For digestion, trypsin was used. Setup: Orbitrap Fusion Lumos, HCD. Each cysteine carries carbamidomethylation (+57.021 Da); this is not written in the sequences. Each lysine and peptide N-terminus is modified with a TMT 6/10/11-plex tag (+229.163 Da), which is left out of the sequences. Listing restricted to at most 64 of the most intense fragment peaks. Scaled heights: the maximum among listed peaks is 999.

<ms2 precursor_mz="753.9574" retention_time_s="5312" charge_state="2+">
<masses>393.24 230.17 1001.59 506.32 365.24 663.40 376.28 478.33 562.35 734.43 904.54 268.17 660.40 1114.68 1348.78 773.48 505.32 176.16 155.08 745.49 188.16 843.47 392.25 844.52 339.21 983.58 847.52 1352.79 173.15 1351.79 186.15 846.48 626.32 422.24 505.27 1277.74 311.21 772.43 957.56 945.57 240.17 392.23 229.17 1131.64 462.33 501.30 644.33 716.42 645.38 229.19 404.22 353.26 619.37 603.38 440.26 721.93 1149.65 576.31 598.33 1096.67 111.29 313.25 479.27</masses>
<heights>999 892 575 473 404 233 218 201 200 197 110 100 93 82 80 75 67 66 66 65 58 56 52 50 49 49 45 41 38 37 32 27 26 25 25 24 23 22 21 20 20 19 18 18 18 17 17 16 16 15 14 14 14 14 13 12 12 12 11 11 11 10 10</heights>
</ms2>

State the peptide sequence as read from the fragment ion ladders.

Precursor (2+) at m/z 753.9574: neutral mass 1505.900 Da.

The y series is read from the C-terminus and starts from water plus a proton (19.018):
y1 376.28: +357.26 = K(+229.16)
y2 505.32: +129.04 = E
y3 562.35: +57.03 = G
y4 663.40: +101.05 = T
y5 734.43: +71.03 = A
y6 847.52: +113.09 = L/I
y7 904.54: +57.02 = G
y8 1001.59: +97.05 = P
y9 1114.68: +113.09 = L/I
From the last y ion to the intact peptide (MH+): 392.23 = Y with the terminal +229.16

b series, N-terminal residue first, counted from a proton (1.007):
b1 393.24: +392.23 = Y with the terminal +229.16
b2 506.32: +113.08 = L/I
b3 603.38: +97.06 = P
b4 660.40: +57.02 = G
b5 773.48: +113.08 = L/I
b6 844.52: +71.04 = A
b7 945.57: +101.05 = T
b? 1131.64: +186.07 = tentatively W, or A + D, or E + G, order unknown
Interval from the last b ion to the full peptide (MH+ less H2O): 357.26 = K(+229.16)

Match = YLPGLATGEK, mass (calc.) = 1505.886 Da. The ladders do not distinguish L from I.

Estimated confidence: very high
Annotated peaks: [(376.28, "y1"), (505.32, "y2"), (562.35, "y3"), (663.40, "y4"), (734.43, "y5"), (847.52, "y6"), (904.54, "y7"), (1001.59, "y8"), (501.30, "y8^2"), (1114.68, "y9"), (393.24, "b1"), (506.32, "b2"), (603.38, "b3"), (660.40, "b4"), (773.48, "b5"), (844.52, "b6"), (945.57, "b7"), (1131.64, "b9"), (645.38, "y4-H2O"), (716.42, "y5-H2O"), (983.58, "y8-H2O"), (1096.67, "y9-H2O"), (365.24, "a1"), (478.33, "a2"), (745.49, "a5"), (155.08, "internal PG"), (268.17, "internal LPG"), (339.21, "internal PGLA"), (440.26, "internal PGLAT"), (230.17, "whole tag")]